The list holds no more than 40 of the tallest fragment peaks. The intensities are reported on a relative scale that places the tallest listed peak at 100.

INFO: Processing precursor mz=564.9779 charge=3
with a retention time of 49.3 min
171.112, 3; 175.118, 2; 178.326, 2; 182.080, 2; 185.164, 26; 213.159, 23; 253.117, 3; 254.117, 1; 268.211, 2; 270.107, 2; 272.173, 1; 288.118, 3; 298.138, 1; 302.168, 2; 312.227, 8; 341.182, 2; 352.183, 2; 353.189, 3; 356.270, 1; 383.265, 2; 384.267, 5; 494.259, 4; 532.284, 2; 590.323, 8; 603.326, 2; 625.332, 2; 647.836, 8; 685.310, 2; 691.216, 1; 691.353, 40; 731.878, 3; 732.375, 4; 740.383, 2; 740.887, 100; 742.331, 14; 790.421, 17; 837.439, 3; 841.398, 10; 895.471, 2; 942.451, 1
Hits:
  IVVSDVSRPHPMTVR 99%
Calculated monoisotopic mass: 1691.9141 Da | Precursor mass error: -1.3 ppm | Matched intensity: 78% | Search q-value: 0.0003 | Cleavage: one end was not made by the enzyme | Stretches of unproven order: V6-R8, P11-V14
Fragment assignments:
175.118	y1
185.164	a2
213.159	b2
302.168	y5++
312.227	b3
494.259	y13+++
590.323	y10++
603.326	y5
647.836	y11++
691.353	y12++
731.878	y13-H2O++
732.375	y13-NH3++
740.383	y6
740.887	y13++
790.421	y14++
837.439	y7

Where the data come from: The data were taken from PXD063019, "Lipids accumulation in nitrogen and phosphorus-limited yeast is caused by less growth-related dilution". Species listed for the study: Yarrowia lipolytica and Rhodotorula toruloides. The sample: strain: IFO0880; material: cells; method: label-free data-dependent acquisition, Orbitrap Fusion Lumos. enzyme=trypsin. Spectra were acquired by HCD fragmentation.